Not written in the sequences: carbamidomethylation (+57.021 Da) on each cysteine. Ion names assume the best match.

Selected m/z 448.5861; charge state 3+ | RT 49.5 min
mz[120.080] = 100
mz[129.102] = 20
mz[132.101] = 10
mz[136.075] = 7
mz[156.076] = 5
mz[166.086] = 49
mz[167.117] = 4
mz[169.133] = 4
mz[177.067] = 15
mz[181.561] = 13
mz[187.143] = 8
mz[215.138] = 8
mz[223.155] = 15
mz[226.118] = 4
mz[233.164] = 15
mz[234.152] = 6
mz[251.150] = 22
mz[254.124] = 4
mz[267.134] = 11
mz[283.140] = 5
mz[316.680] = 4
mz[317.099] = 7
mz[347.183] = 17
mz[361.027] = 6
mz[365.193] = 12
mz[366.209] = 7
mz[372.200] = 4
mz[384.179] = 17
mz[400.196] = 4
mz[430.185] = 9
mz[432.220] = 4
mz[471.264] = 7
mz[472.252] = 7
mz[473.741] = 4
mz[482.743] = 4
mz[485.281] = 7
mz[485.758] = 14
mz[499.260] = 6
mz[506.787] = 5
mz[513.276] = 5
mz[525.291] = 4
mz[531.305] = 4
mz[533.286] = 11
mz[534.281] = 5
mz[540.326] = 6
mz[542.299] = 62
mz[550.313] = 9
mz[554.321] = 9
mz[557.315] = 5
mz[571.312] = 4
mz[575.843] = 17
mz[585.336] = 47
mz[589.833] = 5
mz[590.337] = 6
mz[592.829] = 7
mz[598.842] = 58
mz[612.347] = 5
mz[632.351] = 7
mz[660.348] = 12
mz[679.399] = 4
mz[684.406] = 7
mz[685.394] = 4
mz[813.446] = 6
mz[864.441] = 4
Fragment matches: 120.08 imm(F) | 132.10 y1+ | 233.16 a2+ | 400.20 internal-NRE | 485.28 y8++ | 499.26 internal-NREV | 506.79 b8++ | 513.28 internal-LNRE | 531.31 b4+ | 542.30 y9++ | 571.31 b9++ | 585.34 y5+ | 589.83 y10-H2O++ | 590.34 y10-H2O++ 13C | 598.84 y10++ | 632.35 a5+ | 660.35 b5+ | 684.41 y6+ | 813.45 y7+
Match: FLNREVPREAL
Est. probability: 99%
Monoisotopic mass: 1342.7357 Da
Precursor error: +0.5 ppm
Share of listed intensity explained: 47%
Protein: Pescadillo homolog (PES1, O00541)
Precursor neutral mass: 1342.736 Da

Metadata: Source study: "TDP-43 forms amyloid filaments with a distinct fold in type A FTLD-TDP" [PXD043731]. The specimen is from Homo sapiens. Digest: chymotrypsin. Spectra from Orbitrap Eclipse, fragmentation method HCD.